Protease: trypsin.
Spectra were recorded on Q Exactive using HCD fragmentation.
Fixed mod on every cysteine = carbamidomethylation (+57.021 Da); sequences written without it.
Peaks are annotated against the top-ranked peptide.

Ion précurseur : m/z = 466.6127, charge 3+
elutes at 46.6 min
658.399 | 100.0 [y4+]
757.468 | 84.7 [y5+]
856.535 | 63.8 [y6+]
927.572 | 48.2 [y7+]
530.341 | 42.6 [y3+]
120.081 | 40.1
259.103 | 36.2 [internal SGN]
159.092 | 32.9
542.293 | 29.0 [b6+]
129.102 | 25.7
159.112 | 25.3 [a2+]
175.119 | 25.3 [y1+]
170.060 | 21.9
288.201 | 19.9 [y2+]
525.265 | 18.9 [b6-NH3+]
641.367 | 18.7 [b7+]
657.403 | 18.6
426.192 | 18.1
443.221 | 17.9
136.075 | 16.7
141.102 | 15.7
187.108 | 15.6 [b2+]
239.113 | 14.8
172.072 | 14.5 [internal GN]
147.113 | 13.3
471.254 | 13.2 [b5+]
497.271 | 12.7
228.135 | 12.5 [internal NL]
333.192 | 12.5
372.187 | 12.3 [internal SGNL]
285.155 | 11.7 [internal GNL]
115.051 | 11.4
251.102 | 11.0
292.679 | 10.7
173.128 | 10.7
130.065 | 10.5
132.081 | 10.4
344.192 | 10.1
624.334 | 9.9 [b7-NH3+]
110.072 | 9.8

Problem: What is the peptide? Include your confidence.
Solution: VSGNLAVVQK(+114.04)LR 99%